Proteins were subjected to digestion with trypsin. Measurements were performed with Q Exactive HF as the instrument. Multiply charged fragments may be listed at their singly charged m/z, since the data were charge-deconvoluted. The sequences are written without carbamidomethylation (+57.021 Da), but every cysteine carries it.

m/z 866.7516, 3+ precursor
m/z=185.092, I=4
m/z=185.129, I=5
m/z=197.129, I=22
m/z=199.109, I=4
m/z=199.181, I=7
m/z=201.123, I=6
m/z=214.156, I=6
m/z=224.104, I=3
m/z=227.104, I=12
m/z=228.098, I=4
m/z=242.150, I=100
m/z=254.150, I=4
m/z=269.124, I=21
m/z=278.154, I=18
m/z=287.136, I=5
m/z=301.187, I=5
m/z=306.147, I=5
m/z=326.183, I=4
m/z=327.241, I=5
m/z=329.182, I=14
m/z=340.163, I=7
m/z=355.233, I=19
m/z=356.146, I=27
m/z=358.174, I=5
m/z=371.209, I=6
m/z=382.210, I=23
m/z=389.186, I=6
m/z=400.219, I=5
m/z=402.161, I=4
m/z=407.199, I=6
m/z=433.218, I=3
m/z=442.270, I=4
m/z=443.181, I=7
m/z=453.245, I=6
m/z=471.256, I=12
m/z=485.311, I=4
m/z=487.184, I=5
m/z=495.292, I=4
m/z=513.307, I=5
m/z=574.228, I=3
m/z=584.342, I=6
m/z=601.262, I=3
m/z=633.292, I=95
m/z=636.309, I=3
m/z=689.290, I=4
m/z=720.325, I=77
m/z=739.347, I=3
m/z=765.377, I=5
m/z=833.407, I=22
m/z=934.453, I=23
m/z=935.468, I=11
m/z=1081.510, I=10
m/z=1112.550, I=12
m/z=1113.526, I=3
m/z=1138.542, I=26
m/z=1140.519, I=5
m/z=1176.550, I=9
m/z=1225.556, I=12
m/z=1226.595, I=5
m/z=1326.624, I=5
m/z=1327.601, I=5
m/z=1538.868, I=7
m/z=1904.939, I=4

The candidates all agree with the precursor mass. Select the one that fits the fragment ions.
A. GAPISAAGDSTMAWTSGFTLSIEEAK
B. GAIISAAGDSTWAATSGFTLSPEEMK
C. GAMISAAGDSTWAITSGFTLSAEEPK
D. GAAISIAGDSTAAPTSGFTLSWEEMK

It's B: GAIISAAGDSTWAATSGFTLSPEEMK.

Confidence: 99%
Peak identities: 185.09 is internal SP | 185.13 is internal AI | 199.11 is internal PE-28 | 201.12 is internal IS | 214.16 is a3 | 227.10 is internal PE | 242.15 is b3 | 278.15 is y2 | 287.14 is internal SAAG | 306.15 is internal GFT | 327.24 is a4 | 355.23 is b4 | 356.15 is internal PEE | 389.19 is y3-18 | 407.20 is y3 | 442.27 is b5 | 443.18 is internal SPEE | 485.31 is a6 | 487.18 is internal PEEM | 495.29 is b6-18 | 513.31 is b6 | 584.34 is b7 | 633.29 is y5 | 720.33 is y6 | 833.41 is y7 | 934.45 is y8 | 1081.51 is y9 | 1112.55 is b12-18 | 1113.53 is y22-18^2+ | 1138.54 is y10 | 1225.56 is y11 | 1226.60 is y24-18^2+ | 1326.62 is y12